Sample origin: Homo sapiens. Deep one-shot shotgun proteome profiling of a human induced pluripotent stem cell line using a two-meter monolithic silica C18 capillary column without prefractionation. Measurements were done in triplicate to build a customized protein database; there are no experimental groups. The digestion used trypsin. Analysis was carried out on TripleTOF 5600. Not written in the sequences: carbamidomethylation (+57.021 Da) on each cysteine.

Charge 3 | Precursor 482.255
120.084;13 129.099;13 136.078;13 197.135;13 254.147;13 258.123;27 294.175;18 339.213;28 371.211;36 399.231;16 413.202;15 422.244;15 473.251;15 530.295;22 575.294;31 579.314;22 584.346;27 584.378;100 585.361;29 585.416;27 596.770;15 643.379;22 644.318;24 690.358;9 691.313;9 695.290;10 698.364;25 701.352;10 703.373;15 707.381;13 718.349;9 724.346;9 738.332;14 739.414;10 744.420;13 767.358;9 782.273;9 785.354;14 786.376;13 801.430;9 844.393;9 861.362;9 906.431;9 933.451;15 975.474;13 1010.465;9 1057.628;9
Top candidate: AWLVSSGCPLQVK, probability 99%
PTMs: only the fixed ones
Molecular formula: C65H105N17O18S
Cleavages seen: 6 of 12
Source protein: SURP and G-patch domain-containing protein 2 (SUGP2, Q8IX01)
Organism: Homo sapiens
Neutral mass: 1443.743 Da
Order not shown by the fragments: A1-W2, P9-K13
Peak identities:
m/z 584.378: y5
m/z 744.420: y6
m/z 801.430: y7
m/z 975.474: y9
m/z 258.123: b2
m/z 371.211: b3
m/z 701.352: b7